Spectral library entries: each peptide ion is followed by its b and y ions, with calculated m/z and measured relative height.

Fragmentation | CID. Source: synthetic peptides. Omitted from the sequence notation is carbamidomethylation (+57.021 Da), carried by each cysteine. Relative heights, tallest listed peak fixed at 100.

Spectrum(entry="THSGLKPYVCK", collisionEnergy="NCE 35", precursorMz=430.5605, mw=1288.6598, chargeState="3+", mz_values=[136.075, 147.113, 154.075, 203.610, 239.114, 285.141, 307.143, 312.677, 326.146, 333.668, 361.203, 383.167, 406.212, 442.735, 454.257, 482.768, 492.269, 496.251, 526.284, 569.275, 572.284, 594.813, 624.346, 666.328, 721.399, 794.423, 884.462, 907.507, 964.528, 983.531], intensity_values=[1, 1, 1, 1, 20, 2, 2, 1, 4, 56, 1, 1, 5, 1, 1, 16, 2, 16, 100, 5, 7, 3, 8, 26, 1, 1, 1, 1, 1, 1], ion=["immonium Y", "y1", "y2 2+", "y3 2+", "b2", "y4 2+", "y2", "b6 2+", "b3", "y5 2+", "b7 2+", "b4", "y3", "b8 2+", "y7 2+", "y8 2+", "b9 2+", "b5", "y9 2+", "y4", "b10 2+", "y10 2+", "b6", "y5", "b7", "y6", "b8", "y7", "y8", "b9"])

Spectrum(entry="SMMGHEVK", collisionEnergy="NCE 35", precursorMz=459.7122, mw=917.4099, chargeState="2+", mz_values=[147.113, 219.080, 246.181, 256.645, 285.156, 337.125, 350.120, 350.676, 375.224, 407.142, 416.196, 512.283, 544.201, 569.304, 673.243, 700.345, 772.312, 831.385], intensity_values=[4, 20, 21, 2, 5, 1, 3, 33, 5, 2, 15, 7, 5, 47, 37, 100, 20, 1], ion=["y1", "b2", "y2", "y4 2+", "y5 2+", "b6 2+", "b3", "y6 2+", "y3", "b4", "y7 2+", "y4", "b5", "y5", "b6", "y6", "b7", "y7"])

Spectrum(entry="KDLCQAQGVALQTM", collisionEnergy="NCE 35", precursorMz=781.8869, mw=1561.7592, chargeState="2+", mz_values=[244.129, 251.106, 357.213, 379.165, 451.213, 492.249, 500.748, 517.244, 536.266, 563.286, 592.808, 645.302, 656.838, 662.354, 707.361, 716.340, 719.376, 844.398, 847.434, 901.420, 918.471, 1000.488, 1046.530, 1071.525, 1184.609, 1206.561, 1312.668, 1319.645, 1413.715, 1434.672], intensity_values=[1, 5, 3, 15, 1, 8, 3, 6, 7, 25, 14, 10, 31, 4, 52, 27, 23, 42, 13, 8, 8, 100, 4, 48, 55, 4, 24, 1, 1, 1], ion=["b2", "y2", "b3", "y3", "b8 2+", "y4", "b9 2+", "b4", "b10 2+", "y5", "b11 2+", "b5", "b12 2+", "y6", "b13 2+", "b6", "y7", "b7", "y8", "b8", "y9", "b9", "y10", "b10", "b11", "y11", "b12", "y12", "b13", "y13"])

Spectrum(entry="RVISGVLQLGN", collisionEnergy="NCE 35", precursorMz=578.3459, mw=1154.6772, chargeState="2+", mz_values=[190.082, 256.177, 257.161, 303.166, 306.695, 363.237, 369.261, 427.266, 431.225, 456.293, 483.808, 544.309, 612.383, 643.377, 700.399, 725.467, 787.431, 853.525, 900.515, 966.609, 999.583, 1023.631], intensity_values=[2, 3, 1, 19, 1, 9, 29, 27, 17, 11, 3, 24, 68, 1, 3, 55, 17, 100, 2, 17, 1, 5], ion=["y2", "b2", "b5 2+", "y3", "b6 2+", "b7 2+", "b3", "b8 2+", "y4", "b4", "b9 2+", "y5", "b6", "y6", "y7", "b7", "y8", "b8", "y9", "b9", "y10", "b10"])

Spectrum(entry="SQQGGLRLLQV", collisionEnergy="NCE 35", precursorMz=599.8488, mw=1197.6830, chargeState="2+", mz_values=[216.098, 246.145, 344.156, 359.229, 371.253, 399.763, 401.178, 420.738, 428.274, 458.199, 472.313, 477.280, 492.303, 541.309, 556.333, 571.283, 628.414, 727.385, 741.498, 798.520, 840.469, 855.541, 953.553, 983.600, 1081.611, 1111.658], intensity_values=[6, 13, 4, 5, 1, 1, 2, 1, 1, 1, 5, 6, 11, 100, 1, 5, 11, 11, 2, 4, 11, 16, 54, 18, 1, 1], ion=["b2", "y2", "b3", "y3", "y6 2+", "y7 2+", "b4", "b8 2+", "y8 2+", "b5", "y4", "b9 2+", "y9 2+", "b10 2+", "y10 2+", "b6", "y5", "b7", "y6", "y7", "b8", "y8", "b9", "y9", "b10", "y10"])